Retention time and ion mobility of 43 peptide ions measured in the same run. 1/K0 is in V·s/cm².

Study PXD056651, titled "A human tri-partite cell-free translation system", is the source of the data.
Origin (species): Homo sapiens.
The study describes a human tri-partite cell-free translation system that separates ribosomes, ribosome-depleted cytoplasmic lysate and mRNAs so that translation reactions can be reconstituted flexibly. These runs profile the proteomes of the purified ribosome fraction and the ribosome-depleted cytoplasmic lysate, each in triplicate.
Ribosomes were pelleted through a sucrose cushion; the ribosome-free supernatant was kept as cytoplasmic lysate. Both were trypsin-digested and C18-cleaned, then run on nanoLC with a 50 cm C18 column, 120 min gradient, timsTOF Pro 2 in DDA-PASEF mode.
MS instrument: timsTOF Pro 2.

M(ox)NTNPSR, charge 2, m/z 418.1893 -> 1/K0 0.734, RT 7.1 min
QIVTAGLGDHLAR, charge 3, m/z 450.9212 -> 1/K0 0.801, RT 47.2 min
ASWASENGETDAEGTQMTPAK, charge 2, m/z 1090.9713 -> 1/K0 1.184, RT 43.3 min
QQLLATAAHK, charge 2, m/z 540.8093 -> 1/K0 0.886, RT 20.7 min
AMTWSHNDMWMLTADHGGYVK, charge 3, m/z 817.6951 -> 1/K0 1.035, RT 74.7 min
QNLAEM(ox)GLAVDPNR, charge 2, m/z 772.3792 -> 1/K0 1.011, RT 51.6 min
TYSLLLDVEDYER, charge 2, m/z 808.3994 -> 1/K0 1.072, RT 90.8 min
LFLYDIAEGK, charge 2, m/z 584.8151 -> 1/K0 0.907, RT 81.8 min
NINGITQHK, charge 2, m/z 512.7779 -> 1/K0 0.815, RT 13.2 min
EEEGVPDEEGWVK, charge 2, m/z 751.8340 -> 1/K0 0.981, RT 53.6 min
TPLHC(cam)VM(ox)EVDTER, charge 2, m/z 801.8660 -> 1/K0 1.026, RT 32.8 min
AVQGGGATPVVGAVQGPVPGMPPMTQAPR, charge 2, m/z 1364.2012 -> 1/K0 1.330, RT 84.9 min
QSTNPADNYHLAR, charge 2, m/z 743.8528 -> 1/K0 0.985, RT 28.4 min
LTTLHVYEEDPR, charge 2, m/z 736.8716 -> 1/K0 1.033, RT 43.2 min
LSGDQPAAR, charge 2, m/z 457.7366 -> 1/K0 0.770, RT 11.1 min
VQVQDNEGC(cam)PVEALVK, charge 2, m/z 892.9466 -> 1/K0 1.089, RT 63.2 min
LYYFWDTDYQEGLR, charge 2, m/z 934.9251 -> 1/K0 1.177, RT 93.4 min
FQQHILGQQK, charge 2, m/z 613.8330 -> 1/K0 0.935, RT 24.9 min
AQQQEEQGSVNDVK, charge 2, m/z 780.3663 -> 1/K0 0.994, RT 14.2 min
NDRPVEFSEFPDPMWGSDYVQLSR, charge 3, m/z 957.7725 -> 1/K0 1.015, RT 98.1 min
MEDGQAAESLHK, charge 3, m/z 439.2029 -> 1/K0 0.766, RT 17.3 min
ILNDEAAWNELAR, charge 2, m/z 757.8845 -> 1/K0 0.993, RT 73.1 min
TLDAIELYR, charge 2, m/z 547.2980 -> 1/K0 0.891, RT 67.0 min
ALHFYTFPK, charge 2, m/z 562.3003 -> 1/K0 0.934, RT 59.3 min
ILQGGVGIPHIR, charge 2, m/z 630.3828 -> 1/K0 0.986, RT 58.5 min
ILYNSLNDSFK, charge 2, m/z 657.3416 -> 1/K0 0.984, RT 62.4 min
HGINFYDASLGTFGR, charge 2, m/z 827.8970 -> 1/K0 1.058, RT 75.1 min
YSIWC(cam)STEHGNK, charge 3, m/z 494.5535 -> 1/K0 0.761, RT 35.5 min
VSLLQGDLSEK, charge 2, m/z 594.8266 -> 1/K0 0.889, RT 57.8 min
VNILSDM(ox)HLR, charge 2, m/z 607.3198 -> 1/K0 0.934, RT 43.6 min
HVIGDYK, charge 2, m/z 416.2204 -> 1/K0 0.784, RT 14.5 min
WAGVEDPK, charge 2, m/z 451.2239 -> 1/K0 0.804, RT 30.7 min
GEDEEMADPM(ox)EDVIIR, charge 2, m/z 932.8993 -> 1/K0 1.090, RT 63.3 min
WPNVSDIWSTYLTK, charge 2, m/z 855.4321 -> 1/K0 1.088, RT 104.3 min
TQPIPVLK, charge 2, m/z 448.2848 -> 1/K0 0.868, RT 51.7 min
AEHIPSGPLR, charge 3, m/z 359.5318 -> 1/K0 0.707, RT 30.5 min
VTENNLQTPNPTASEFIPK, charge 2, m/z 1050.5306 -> 1/K0 1.171, RT 72.0 min
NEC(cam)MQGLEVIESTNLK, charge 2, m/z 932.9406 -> 1/K0 1.148, RT 76.4 min
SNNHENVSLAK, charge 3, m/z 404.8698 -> 1/K0 0.727, RT 12.6 min
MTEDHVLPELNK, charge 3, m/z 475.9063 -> 1/K0 0.811, RT 48.4 min
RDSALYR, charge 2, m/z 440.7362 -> 1/K0 0.776, RT 37.4 min
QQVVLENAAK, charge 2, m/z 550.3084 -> 1/K0 0.890, RT 28.3 min
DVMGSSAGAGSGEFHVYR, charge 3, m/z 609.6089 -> 1/K0 0.901, RT 51.6 min